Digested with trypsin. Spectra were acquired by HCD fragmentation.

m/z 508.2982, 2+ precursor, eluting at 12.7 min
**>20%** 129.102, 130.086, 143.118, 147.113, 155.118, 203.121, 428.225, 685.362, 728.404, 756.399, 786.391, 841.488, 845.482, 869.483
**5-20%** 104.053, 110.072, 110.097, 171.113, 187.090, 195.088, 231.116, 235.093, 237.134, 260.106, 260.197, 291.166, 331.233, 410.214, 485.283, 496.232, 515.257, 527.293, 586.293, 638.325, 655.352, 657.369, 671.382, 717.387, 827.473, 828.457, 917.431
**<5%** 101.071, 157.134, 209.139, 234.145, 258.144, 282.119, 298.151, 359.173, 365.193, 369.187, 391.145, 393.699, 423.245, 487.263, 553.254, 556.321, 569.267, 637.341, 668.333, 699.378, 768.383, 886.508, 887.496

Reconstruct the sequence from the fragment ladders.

The precursor ion (m/z 508.2982, charge 2+) has a neutral mass of 1014.582 Da.

y ladder from the C-terminus, baseline water + proton = 19.018:
y1 147.113: +128.095 = K
y2 260.197: +113.084 = L/I
y3 331.233: +71.036 = A
y(n) 845.482: +514.249 = an open gap
MH+ minus the last y ion: 170.11 = a mass that would fit A + V, or G + L/I

b ladder, read from the N-terminal end, beginning with a proton (1.007):
b2 171.113: +170.106 = a mass that would fit A + V, or G + L/I
b3 258.144: +87.031 = S
b5 485.283: +227.139 = a mass that would fit A + R, or L/I + N, or Q + V
b6 556.321: +71.038 = A
b7 685.362: +129.041 = E
b8 756.399: +71.037 = A
b9 869.483: +113.084 = L/I
Remaining mass between the last b ion and MH+ - H2O: 128.10 = K

The steps fix {170.106}S{227.139}AEALK, where a mass stands for residues that they leave open. Mass does not tell L from I, so L stands for either.

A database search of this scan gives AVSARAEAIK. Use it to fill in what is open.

AV weighs 170.106, for the gap of 170.106.
AR weighs 227.138, for the gap of 227.139.
Total: 1014.582 Da calculated, 1014.582 Da from the precursor.

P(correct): 0.99
Annotation: b(8) = 756.399; a(2) = 143.118; y(1) = 147.113; y(1)-NH3 = 130.086; b(7) = 685.362; a(9) = 841.488; y(8) = 845.482; y(1)-H2O = 129.102; a(8) = 728.404; b(9) = 869.483; b(2) = 171.113; a(7) = 657.369; y(2) = 260.197; y(8)-NH3 = 828.457; b(5) = 485.283; y(3) = 331.233; y(8)-H2O = 827.473; b(6) = 556.321; b(7)-NH3 = 668.333; y(8)^2 = 423.245; b(3) = 258.144
Likely co-fragmented peptide: VMMQVHGSK (2+, m/z 508.75): b(2) = 231.116; y(2) = 234.145; y(3) = 291.166; y(4) = 428.225; y(5) = 527.293; y(6) = 655.352; y(7) = 786.391; y(8) = 917.431